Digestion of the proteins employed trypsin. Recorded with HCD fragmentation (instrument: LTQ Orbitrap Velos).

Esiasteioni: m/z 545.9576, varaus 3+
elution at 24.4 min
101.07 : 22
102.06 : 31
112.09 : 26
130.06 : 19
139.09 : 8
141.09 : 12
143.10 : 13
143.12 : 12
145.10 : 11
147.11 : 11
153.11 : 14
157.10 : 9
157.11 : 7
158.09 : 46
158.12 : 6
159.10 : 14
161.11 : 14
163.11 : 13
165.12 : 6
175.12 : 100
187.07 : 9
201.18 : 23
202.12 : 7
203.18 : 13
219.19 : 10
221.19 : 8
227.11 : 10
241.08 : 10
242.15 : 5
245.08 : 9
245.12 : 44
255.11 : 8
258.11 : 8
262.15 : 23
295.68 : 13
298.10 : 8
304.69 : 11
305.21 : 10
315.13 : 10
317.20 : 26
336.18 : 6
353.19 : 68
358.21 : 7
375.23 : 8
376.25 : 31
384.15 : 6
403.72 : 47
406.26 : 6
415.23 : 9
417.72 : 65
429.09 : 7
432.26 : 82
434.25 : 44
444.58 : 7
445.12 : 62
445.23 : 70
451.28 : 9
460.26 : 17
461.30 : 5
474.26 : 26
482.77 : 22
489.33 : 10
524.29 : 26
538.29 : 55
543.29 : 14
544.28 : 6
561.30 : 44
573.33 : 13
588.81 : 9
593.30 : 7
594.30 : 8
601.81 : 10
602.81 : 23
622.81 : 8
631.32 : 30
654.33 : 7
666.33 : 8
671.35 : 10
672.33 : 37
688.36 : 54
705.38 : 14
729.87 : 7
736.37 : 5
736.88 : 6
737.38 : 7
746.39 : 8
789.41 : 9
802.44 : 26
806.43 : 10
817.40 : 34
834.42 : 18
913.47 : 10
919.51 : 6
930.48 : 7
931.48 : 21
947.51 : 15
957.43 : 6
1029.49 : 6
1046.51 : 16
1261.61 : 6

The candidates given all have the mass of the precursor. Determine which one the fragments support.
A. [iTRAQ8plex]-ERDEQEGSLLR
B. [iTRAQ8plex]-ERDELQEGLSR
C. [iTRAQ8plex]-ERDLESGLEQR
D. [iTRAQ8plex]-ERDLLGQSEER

B
b and y ions that find a matching peak: 11 for A, 21 for B, 11 for C and 8 for D.

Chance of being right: 99%
Peak annotations:
Imm-Q 101.07
Imm-E 102.06
Imm-R-NH3 112.09
y(1)-H2O 157.11
y(1)-NH3 158.09
y(1) 175.12
internal-EG 187.07
internal-LQ 242.15
internal-DE 245.08
y(2)-NH3 245.12
internal-QE 258.11
y(2) 262.15
b(2)++ 295.68
tag ion 305.21
internal-QEG 315.13
y(6)-H2O++ 336.18
b(3)++ 353.19
y(3)-NH3 358.21
y(3) 375.23
a(1) 406.26
y(4)-NH3 415.23
b(4)++ 417.72
y(4) 432.26
b(1) 434.25
b(5)++ 474.26
b(6)++ 538.29
y(5)-H2O 543.29
y(5) 561.30
b(2)-NH3 573.33
y(10)-NH3++ 593.30
b(7)-NH3++ 594.30
y(10)++ 601.81
b(7)++ 602.81
b(8)-NH3++ 622.81
b(8)++ 631.32
y(6)-H2O 671.35
y(6)-NH3 672.33
b(3)-NH3 688.36
b(3) 705.38
y(7) 802.44
a(4) 806.43
b(4)-NH3 817.40
b(4) 834.42
y(8)-H2O 913.47
a(5) 919.51
b(5)-NH3 930.48
y(8) 931.48
b(5) 947.51
y(9)-NH3 1029.49
y(9) 1046.51
b(8) 1261.61